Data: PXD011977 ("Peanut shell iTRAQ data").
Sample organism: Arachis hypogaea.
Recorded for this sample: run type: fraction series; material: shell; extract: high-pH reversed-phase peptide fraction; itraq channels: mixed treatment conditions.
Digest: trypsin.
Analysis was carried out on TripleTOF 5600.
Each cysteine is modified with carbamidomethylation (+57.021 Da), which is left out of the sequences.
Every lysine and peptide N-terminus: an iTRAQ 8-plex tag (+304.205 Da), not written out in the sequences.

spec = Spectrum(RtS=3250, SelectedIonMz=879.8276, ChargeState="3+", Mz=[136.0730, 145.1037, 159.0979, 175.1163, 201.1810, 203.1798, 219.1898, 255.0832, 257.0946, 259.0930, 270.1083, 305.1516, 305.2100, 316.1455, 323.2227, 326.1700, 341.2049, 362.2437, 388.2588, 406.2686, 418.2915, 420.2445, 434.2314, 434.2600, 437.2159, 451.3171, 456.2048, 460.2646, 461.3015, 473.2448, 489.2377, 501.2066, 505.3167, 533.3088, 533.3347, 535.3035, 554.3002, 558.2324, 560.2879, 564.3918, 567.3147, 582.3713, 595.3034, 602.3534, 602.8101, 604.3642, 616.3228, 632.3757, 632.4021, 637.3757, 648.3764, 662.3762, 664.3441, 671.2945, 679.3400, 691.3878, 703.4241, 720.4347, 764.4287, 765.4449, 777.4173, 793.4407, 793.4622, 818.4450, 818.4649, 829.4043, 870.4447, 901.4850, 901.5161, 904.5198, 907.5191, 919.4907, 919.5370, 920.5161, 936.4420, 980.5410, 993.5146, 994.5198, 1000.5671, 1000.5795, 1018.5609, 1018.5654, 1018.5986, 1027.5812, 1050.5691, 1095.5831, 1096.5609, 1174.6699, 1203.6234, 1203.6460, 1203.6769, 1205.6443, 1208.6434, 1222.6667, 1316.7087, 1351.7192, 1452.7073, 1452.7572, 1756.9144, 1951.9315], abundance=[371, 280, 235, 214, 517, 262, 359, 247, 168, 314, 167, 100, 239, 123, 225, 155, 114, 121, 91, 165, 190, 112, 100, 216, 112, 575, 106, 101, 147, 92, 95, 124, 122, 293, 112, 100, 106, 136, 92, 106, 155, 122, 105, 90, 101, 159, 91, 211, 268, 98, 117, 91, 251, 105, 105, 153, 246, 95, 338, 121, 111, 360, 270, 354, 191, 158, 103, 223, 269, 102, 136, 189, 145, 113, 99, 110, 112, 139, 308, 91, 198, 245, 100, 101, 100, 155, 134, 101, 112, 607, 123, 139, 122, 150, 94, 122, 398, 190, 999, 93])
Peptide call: EVVADTVNALILSTNPNMK
Est. probability: 0.99
Lower-ranked matches: none found
Modifications: only the fixed ones | Chemical formula: C101[13C]14H197N29[15N]2O36S | Calculated mass: 2636.4669 Da | Matched intensity: 22% | Protein match: B30.2/SPRY domain-containing protein (Ahy_A03g015836, A0A445E1L0) | Residues: 421-439 | Organism: Arachis hypogaea | Residues the ladder does not order: N8-A9, S13-N15, P16-M18
Fragment ions:
| m/z | ion |
|---|---|
| 305.2100 | whole tag |
| 434.2600 | b1 |
| 451.3171 | y1 |
| 632.4021 | b3 |
| 703.4241 | b4 |
| 793.4622 | y4 |
| 818.4649 | b5 |
| 901.4850 | b6-18 |
| 901.5161 | y14-18(2+) |
| 919.4907 | b6 |
| 1000.5671 | b7-18 |
| 1018.5654 | b7 |
| 1095.5831 | y7 |
| 1203.6460 | b9 |
| 1208.6434 | y8 |